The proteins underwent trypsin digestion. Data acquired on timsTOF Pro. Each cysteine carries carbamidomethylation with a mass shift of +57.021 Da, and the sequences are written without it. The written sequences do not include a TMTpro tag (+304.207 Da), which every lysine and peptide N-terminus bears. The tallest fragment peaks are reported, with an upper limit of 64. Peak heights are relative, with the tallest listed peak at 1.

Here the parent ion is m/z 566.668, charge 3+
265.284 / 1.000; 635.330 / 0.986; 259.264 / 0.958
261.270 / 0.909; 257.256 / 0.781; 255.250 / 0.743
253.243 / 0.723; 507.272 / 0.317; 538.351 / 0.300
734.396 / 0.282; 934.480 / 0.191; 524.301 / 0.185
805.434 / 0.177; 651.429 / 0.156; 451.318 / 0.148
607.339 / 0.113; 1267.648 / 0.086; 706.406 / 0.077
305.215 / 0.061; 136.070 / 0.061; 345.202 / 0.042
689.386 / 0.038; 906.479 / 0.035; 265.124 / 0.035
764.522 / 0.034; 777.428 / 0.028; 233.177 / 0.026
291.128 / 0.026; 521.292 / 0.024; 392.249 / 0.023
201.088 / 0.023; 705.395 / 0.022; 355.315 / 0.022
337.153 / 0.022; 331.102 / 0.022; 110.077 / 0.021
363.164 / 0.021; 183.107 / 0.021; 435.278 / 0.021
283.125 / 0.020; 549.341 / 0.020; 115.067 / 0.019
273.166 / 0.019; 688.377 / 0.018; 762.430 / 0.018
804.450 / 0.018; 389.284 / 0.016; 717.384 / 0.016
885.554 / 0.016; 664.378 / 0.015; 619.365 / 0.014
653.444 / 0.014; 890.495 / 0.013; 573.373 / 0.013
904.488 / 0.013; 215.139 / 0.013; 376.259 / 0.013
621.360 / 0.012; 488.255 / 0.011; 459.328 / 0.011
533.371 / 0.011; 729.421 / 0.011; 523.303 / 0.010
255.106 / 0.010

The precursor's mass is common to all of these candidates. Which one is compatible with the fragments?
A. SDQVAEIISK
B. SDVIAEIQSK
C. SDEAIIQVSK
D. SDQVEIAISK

Choose A, SDQVAEIISK. b and y ion matches: 10 for A, 4 for B, 4 for C and 7 for D.

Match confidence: confident
Assigned peaks: {"y1": 451.32, "y2": 538.35, "y3": 651.43, "y4": 764.52, "b1": 392.25, "b2": 507.27, "b3": 635.33, "b4": 734.40, "b5": 805.43, "b6": 934.48, "a3": 607.34, "a4": 706.41, "a6": 906.48, "cleaved tag": 305.22}